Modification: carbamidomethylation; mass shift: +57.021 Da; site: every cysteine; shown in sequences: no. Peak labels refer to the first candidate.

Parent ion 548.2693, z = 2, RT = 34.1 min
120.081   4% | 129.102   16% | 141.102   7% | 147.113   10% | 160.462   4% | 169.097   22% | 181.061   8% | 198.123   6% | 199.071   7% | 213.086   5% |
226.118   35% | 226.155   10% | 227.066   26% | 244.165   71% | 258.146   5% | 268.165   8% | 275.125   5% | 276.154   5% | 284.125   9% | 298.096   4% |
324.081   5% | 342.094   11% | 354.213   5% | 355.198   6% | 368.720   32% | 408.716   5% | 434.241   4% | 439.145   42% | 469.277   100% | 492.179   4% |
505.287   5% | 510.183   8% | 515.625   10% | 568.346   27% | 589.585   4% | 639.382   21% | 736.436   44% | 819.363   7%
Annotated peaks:
y1: 147.113
y2: 244.165
y4: 469.277
y5: 568.346
y6: 639.382
y7: 736.436
y7++: 368.720
y1-H2O: 129.102
y2-H2O: 226.155
y3-H2O: 354.213
y3-NH3: 355.198
b2-H2O: 227.066
b3-H2O: 342.094
b4-H2O: 439.145
b5-H2O: 510.183
PA-CO internal: 141.102
PA internal: 169.097
PQ-CO internal: 198.123
DP internal: 213.086
PQ internal: 226.118
PAV internal: 268.165
DPA internal: 284.125
Suggested sequence: EDDPAVPQPK
Certainty: confident, 99%
PTMs: none
Molecular formula: C47H74N12O18
Monoisotopic mass: 1094.5244 Da
Share of listed intensity explained: 86%
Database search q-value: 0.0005
Source protein: Chromodomain-helicase-DNA-binding protein Mi-2 homolog isoform X1 (LOC113504594, A0A7E5WPT3)
Protein positions: 347-356
Neutral mass: 1094.524 Da

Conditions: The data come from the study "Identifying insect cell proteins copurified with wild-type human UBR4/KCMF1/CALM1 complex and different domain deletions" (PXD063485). The sample derives from Trichoplusia ni. Experimental condition: strain: High Five cells; material: purified recombinant human UBR4/KCMF1/CALM1 complex with copurified insect proteins; extract: HisTrap affinity and size-exclusion purification. Cleavage enzyme: trypsin. Spectra were recorded on Orbitrap Exploris 480 using HCD fragmentation.